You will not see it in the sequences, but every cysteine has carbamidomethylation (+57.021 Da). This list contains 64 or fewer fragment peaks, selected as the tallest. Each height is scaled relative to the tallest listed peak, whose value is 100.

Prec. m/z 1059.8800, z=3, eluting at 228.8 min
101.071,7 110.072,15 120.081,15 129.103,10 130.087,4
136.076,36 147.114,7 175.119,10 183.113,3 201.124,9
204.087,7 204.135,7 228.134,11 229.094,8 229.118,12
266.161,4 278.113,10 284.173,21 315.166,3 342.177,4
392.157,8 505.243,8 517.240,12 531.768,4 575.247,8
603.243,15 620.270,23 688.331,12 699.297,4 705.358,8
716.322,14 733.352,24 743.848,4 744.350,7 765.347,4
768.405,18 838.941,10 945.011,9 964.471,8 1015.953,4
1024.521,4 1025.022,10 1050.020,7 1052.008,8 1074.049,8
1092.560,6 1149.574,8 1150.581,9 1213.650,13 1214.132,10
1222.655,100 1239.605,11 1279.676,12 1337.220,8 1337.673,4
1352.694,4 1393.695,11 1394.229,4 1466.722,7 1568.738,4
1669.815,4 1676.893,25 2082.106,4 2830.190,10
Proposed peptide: LDYNNIPTVVFSHPPIGTVGLTEDEAIHK selected as M+1 [high, 90%]
Modified residues: none; Molecular formula: C144H222N36O45; Explained intensity: 65%; Bond coverage: 8 of 28; Organism: Homo sapiens; Stretches of unproven order: L1-D2, Y3-N5, P7-V9, F11-H13, P14-I27
Ion assignments:
| m/z | ion |
|---|---|
| 110.072 | immonium H |
| 120.081 | immonium F |
| 129.103 | y1-H2O+ |
| 130.087 | y1-NH3+ |
| 136.076 | immonium Y |
| 147.114 | y1+ |
| 201.124 | a2+ |
| 228.134 | internal NI |
| 229.094 | internal NN |
| 229.118 | b2+ |
| 266.161 | y2-H2O+ |
| 278.113 | internal YN |
| 284.173 | y2+ |
| 315.166 | internal GTVG |
| 342.177 | internal NNI |
| 392.157 | internal YNN |
| 505.243 | internal YNNI |
| 603.243 | b5-NH3+ |
| 620.270 | b5+ |
| 705.358 | a6+ |
| 716.322 | b6-NH3+ |
| 733.352 | b6+ |
| 838.941 | y16++ |
| 1024.521 | y19++ |
| 1025.022 | y19++ 13C |
| 1074.049 | y20++ |
| 1213.650 | y23-H2O++ |
| 1214.132 | y23-NH3++ |
| 1222.655 | y23++ |
| 1352.694 | y13-NH3+ |
| 1676.893 | y16+ |

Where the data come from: Organism: Homo sapiens. Sample conditions: material: cells; extract: HLA class I bound peptides (immunoprecipitation); fraction: SCX fraction 2. Frag. method: HCD.